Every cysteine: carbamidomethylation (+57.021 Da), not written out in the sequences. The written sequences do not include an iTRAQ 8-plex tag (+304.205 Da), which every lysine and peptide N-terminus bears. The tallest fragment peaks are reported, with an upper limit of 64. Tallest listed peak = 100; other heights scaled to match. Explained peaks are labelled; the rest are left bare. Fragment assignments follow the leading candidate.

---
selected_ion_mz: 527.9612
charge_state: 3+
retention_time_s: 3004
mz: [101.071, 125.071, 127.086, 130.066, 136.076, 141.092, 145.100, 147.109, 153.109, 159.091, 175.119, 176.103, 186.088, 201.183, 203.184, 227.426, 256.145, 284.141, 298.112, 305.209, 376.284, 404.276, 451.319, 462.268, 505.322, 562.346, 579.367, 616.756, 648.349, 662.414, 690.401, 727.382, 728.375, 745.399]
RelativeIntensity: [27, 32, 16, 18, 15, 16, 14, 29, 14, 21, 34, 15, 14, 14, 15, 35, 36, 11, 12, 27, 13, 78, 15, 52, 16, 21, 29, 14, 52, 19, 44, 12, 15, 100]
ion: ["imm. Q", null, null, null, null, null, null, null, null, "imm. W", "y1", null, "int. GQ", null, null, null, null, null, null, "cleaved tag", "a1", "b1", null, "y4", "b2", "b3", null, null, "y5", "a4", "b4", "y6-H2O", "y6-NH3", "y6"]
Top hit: VTGQFPWSSLR (confident, 99%)
Calculated monoisotopic mass: 1580.8618 Da; Matched intensity: 61%; Backbone bonds with an ion: 8 of 10; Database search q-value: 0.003; Measured neutral mass: 1580.862 Da; Residues whose order the peaks leave open: S8-L10

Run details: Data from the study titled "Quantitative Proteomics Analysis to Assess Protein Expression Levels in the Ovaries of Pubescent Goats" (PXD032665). The sample was prepared from Capra hircus. Sample details: strain: Anhui white goat; material: ovary; itraq mix: prepubertal and pubertal ovaries. Cleavage enzyme: trypsin. The instrument used was Q Exactive HF.